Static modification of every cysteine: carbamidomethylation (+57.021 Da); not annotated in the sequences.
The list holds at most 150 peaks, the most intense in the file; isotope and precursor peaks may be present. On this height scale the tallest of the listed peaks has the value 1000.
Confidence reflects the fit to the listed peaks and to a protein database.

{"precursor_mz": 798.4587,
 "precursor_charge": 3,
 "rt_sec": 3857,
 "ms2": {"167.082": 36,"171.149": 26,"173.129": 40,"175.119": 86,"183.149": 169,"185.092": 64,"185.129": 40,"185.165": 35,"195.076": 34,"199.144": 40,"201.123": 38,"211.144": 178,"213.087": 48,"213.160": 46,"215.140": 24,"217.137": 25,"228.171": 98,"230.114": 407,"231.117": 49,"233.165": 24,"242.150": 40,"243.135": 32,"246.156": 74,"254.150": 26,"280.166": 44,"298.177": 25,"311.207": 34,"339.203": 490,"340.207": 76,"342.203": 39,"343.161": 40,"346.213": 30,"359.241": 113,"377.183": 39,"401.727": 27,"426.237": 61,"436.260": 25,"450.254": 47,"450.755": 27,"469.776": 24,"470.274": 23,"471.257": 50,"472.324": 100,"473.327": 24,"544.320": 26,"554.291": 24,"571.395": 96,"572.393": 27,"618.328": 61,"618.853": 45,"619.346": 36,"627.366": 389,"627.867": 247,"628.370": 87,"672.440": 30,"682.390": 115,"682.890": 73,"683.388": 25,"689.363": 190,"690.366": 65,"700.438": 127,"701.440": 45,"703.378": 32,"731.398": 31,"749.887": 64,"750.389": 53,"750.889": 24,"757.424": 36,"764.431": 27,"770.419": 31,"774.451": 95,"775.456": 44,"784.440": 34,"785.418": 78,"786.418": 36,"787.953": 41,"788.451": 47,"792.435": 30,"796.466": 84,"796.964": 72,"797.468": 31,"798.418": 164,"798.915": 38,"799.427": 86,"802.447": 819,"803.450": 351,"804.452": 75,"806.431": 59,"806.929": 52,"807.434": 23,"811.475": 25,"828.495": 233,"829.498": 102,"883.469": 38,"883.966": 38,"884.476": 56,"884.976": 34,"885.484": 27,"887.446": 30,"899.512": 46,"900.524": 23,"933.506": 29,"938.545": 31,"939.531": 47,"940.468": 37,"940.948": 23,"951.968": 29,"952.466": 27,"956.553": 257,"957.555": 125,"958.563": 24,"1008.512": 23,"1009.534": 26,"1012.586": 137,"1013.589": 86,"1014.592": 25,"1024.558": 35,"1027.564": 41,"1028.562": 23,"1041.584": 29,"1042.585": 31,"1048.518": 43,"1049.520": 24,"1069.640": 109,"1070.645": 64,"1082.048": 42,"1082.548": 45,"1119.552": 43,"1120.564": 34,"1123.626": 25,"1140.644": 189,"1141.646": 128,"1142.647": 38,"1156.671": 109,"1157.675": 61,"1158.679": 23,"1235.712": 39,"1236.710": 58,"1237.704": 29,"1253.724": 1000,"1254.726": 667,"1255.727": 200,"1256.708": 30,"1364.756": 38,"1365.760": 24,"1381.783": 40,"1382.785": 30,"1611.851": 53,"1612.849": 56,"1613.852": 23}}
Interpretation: KNEVFAIPLQPSLQQEVILAR (secure)
Modifications: none
Elemental formula: C109H181N29O31
Precursor mass error: +2.7 ppm
Share of listed intensity explained: 77%
Bond coverage: 17 of 20
Organism: Photorhabdus laumondii
Neutral mass: 2392.354 Da
Residues the ladder does not order: K1-V4
Fragment matches: internal PS-H2O (167.082), internal SL-CO (173.129), y1 (175.119), internal IP-CO (183.149), internal PS (185.092), internal AI (185.129), internal VI-CO (185.165), internal SL (201.123), internal IP (211.144), internal VI (213.160), internal LQ (242.150), y2 (246.156), internal PSL-H2O (280.166), internal PSL (298.177), internal PLQ (339.203), internal PLQ isotope (340.207), internal EVI (342.203), internal NEV (343.161), y3 (359.241), b7^2+ (401.727), internal LQPS (426.237), internal PLQP (436.260), b8^2+ (450.254), b8^2+ isotope (450.755), y8-H2O^2+ (469.776), y8-H2O^2+ isotope (470.274), b4 (471.257), y4 (472.324), y4 isotope (473.327), internal PSLQQ (554.291), y5 (571.395), y5 isotope (572.393), b5 (618.328), y11-NH3^2+ (618.853), b11^2+ (619.346), y11^2+ (627.366), y11^2+ isotope (627.867), y11^2+ 2nd isotope (628.370), y12-H2O^2+ (682.390), y12-H2O^2+ isotope (682.890), y12-H2O^2+ 2nd isotope (683.388), b6 (689.363), b6 isotope (690.366), y6 (700.438), y6 isotope (701.440), a7 (774.451), a7 isotope (775.456), b7-H2O (784.440), b7-NH3 (785.418), b7-NH3 isotope (786.418), y14-NH3^2+ (787.953), y14-NH3^2+ isotope (788.451), y14^2+ (796.466), y14^2+ isotope (796.964), y14^2+ 2nd isotope (797.468), b7 (802.447), b7 isotope (803.450), b7 2nd isotope (804.452), y7-NH3 (811.475), y7 (828.495), y7 isotope (829.498), y8-H2O (938.545), y8-NH3 (939.531), y8 (956.553), y8 isotope (957.555), y8 2nd isotope (958.563), b9 (1012.586), b9 isotope (1013.589), b9 2nd isotope (1014.592), y9 (1069.640), y9 isotope (1070.645), b10-NH3 (1123.626), b10 (1140.644), b10 isotope (1141.646), b10 2nd isotope (1142.647), y10 (1156.671), y10 isotope (1157.675), y10 2nd isotope (1158.679), y11-H2O (1235.712), y11-H2O isotope (1236.710), y11-H2O 2nd isotope (1237.704), y11 (1253.724), y11 isotope (1254.726), y11 2nd isotope (1255.727), y12-NH3 (1364.756), y12-NH3 isotope (1365.760), y12 (1381.783), y12 isotope (1382.785)

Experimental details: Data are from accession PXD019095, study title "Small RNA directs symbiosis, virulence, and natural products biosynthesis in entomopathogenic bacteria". Species sampled: Photorhabdus laumondii. Digestion protease: trypsin. Data acquired on Q Exactive.